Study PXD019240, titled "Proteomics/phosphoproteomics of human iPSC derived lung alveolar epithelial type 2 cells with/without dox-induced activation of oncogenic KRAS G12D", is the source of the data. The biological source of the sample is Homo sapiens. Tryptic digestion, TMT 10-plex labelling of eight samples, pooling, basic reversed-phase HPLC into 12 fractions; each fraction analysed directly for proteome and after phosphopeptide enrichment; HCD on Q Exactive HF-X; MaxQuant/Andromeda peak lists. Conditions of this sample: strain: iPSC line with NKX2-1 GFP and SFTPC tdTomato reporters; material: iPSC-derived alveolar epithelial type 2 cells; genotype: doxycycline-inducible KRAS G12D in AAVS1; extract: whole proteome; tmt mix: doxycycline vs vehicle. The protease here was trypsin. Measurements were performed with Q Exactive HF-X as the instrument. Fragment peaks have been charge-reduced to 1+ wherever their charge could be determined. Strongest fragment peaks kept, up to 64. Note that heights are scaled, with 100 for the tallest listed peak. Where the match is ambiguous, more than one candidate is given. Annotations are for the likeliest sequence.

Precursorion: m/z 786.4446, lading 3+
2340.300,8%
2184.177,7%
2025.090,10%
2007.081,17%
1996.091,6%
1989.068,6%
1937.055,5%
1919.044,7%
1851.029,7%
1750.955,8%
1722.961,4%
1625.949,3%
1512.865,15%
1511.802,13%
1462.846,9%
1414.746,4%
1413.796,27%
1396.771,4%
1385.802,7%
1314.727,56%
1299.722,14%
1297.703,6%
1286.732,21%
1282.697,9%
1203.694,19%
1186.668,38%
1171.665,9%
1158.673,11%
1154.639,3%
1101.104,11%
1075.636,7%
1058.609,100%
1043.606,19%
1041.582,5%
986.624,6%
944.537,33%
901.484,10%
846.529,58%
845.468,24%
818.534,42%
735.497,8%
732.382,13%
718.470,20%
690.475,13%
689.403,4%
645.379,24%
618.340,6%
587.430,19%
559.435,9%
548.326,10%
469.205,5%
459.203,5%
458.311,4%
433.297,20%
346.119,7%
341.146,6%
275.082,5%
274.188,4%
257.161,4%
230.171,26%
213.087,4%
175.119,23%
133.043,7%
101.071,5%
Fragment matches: 1058.609 [b5] | 846.529 [b3] | 1314.727 [b7] | 818.534 [a3] | 1186.668 [b6] | 944.537 [y8] | 1413.796 [b8] | 230.171 [tag ion] | 845.468 [y7] | 175.119 [y1] | 1286.732 [a7] | 718.470 [b2] | 1043.606 [y9] | 587.430 [b1] | 1512.865 [b9] | 1299.722 [y11] | 690.475 [a2] | 732.382 [y6] | 1511.802 [y13] | 1158.673 [a6] | 1171.665 [y10] | 559.435 [a1] | 1282.697 [y11-NH3] | 346.119 [internal NC[Carbamidomethyl]A] | 133.043 [immonium C(cam)] | 1385.802 [a8] | 1297.703 [b7-NH3] | 341.146 [internal QPD] | 618.340 [y5] | 459.203 [internal INC[Carbamidomethyl]A] | 101.071 [immonium Q] | 1041.582 [b5-NH3] | 469.205 [internal QPDQ] | 275.082 [internal NC[Carbamidomethyl]] | 1396.771 [b8-NH3] | 257.161 [y2-NH3] | 1722.961 [b11-NH3] | 274.188 [y2] | 458.311 [y4] | 1414.746 [y12] | 213.087 [internal PD] | 1154.639 [y10-NH3] | 1625.949 [b10]
Leading candidate: [TMT6plex]-K[TMT6plex]MQPDQQVVINC[Carbamidomethyl]AIVR (prob. 0.99)
PTMs: a TMT 6/10/11-plex tag on the N-terminus, a TMT 6/10/11-plex tag on K1 and carbamidomethylation on C12
Monoisotopic mass: 2356.3125 Da
Intensity explained: 77%
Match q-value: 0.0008
Protein match: Vasodilator-stimulated phosphoprotein (VASP, P50552)
Protein positions: 53-68
Organism: Homo sapiens
Precursor neutral mass: 2356.312 Da